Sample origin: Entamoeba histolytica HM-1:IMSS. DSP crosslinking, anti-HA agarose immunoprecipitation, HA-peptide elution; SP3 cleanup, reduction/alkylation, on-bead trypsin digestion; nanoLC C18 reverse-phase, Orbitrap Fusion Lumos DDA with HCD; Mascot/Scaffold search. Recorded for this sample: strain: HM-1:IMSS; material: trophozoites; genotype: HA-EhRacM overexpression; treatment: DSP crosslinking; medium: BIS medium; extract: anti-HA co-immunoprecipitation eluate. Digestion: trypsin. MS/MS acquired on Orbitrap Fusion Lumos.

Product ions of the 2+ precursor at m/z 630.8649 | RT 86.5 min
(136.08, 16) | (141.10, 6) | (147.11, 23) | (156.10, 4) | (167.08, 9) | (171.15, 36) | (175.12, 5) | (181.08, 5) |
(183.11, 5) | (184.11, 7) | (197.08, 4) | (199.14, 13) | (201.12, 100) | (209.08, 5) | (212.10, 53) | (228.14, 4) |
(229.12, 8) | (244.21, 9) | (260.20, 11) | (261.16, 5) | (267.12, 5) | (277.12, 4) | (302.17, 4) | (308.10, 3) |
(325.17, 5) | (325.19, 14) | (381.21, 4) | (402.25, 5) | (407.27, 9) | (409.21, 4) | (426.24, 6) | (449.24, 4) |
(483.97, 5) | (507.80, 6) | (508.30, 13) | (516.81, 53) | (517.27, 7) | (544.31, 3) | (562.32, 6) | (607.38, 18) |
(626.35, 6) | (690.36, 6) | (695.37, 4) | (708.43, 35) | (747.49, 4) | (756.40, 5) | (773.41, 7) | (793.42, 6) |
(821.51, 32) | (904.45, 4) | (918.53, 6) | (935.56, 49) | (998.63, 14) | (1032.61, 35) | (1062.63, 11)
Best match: DIPNLTSLFIK
Conf.: 99%
Modified residues: none
Monoisotopic mass: 1259.7125 Da
Species: Entamoeba histolytica
Observed mass: 1259.715 Da
Annotation: y(1)+ (147.11); internal-PN-CO (184.11); a(2)+ (201.12); internal-PN (212.10); internal-NL (228.14); b(2)+ (229.12); y(2)+ (260.20); internal-LF (261.16); internal-LTS (302.17); internal-IPN (325.19); y(3)+ (407.27); internal-PNLT (426.24); internal-TSLF (449.24); y(9)-H2O++ (507.80); y(9)-NH3++ (508.30); y(9)++ (516.81); y(5)+ (607.38); internal-PNLTSL (626.35); y(6)+ (708.43); y(7)+ (821.51); y(8)-NH3+ (918.53); y(8)+ (935.56); y(9)+ (1032.61)